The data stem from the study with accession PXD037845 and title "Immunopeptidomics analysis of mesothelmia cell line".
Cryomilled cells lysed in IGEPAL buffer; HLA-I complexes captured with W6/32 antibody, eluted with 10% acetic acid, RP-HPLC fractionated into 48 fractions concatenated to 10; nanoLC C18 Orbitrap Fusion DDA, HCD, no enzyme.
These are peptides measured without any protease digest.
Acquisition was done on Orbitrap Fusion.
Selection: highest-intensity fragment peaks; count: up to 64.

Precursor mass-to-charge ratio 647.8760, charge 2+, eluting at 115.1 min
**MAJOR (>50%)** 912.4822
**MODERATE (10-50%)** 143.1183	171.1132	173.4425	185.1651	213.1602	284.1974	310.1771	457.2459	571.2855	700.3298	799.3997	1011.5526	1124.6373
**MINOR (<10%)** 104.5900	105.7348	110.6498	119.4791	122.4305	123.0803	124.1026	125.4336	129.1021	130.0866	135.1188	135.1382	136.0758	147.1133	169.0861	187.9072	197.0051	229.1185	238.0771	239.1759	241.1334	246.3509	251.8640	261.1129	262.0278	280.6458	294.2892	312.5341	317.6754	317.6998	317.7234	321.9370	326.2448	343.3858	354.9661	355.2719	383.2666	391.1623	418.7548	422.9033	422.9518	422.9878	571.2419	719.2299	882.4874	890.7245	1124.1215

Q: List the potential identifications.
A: AVIVLVENFYK
Assignment confidence: secure
Also possible: none close

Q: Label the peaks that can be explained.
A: [(129.10, "y1-H2O"), (130.09, "y1-NH3"), (136.08, "immonium Y"), (143.12, "a2"), (147.11, "y1"), (171.11, "b2"), (185.17, "int(VI-CO)"), (213.16, "int(VI)"), (229.12, "int(VE)"), (284.20, "b3"), (310.18, "y2"), (326.24, "int(IVL)"), (355.27, "a4"), (383.27, "b4"), (391.16, "int(ENF)"), (457.25, "y3"), (571.29, "y4"), (700.33, "y5"), (799.40, "y6"), (912.48, "y7"), (1011.55, "y8"), (1124.64, "y9")]

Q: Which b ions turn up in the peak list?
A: b2, b3 and b4.

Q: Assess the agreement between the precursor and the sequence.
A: Theoretical m/z = 647.8739, thus error = +3.2 ppm.

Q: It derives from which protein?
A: Protein S100-A16 (S100A16, Q96FQ6), residues 11 to 21.

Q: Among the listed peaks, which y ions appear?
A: y1, y2, y3, y4, y5, y6, y7, y8 and y9.